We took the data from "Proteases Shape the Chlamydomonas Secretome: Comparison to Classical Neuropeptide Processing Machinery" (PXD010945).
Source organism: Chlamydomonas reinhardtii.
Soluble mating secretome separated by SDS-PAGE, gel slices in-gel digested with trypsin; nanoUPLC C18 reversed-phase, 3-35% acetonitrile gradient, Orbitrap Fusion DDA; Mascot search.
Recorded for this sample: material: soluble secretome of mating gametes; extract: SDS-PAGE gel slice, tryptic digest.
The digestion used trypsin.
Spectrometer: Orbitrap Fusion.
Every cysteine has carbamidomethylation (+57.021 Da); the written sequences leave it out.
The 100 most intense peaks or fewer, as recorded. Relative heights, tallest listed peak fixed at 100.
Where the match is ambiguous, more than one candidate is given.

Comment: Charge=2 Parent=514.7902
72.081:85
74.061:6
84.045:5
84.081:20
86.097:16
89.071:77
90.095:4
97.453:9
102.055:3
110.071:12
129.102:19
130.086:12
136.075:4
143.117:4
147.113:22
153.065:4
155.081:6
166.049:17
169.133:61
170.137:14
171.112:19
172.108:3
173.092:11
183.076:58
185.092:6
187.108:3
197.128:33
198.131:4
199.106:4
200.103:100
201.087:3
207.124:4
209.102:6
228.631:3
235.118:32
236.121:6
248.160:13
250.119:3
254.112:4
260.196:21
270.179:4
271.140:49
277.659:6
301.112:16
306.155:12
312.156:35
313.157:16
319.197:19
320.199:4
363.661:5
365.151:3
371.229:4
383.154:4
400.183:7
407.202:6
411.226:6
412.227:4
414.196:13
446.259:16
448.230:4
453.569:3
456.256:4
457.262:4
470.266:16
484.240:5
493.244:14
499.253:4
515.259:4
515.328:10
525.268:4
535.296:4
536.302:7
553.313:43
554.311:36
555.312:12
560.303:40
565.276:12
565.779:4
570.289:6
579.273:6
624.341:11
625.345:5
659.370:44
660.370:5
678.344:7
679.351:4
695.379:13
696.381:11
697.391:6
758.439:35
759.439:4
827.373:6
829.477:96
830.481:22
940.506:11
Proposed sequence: AQAVVNGEIK
Estimated confidence: 99%
Mods: none; Elemental formula: C44H77N13O15; Theoretical neutral mass: 1027.5662 Da; Precursor error: -0.4 ppm; Matched intensity: 52%; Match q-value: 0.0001; Protein: Peroxiredoxin (CHLRE_02g114600v5, A8I2V3); Species: Chlamydomonas reinhardtii; Order not shown by the fragments: A1-Q2, G7-E8
Assigned peaks: immonium V 72.08, immonium E-H2O 84.05, immonium K-NH3 84.08, immonium L/I 86.10, immonium E 102.06, y1-H2O 129.10, y1-NH3 130.09, int AV-CO 143.12, y1 147.11, int AV 171.11, a2 172.11, b2-NH3 183.08, b2 200.10, b3-NH3 254.11, y2 260.20, int AVV 270.18, b3 271.14, int NGE 301.11, y3-H2O 371.23, int VNGE 400.18, int NGEI 414.20, y4 446.26, y9-H2O++ 470.27, y5 560.30, y6 659.37, y6 M+1 660.37, y7 758.44, y7 M+1 759.44, y8 829.48, y8 M+1 830.48, y9-NH3 940.51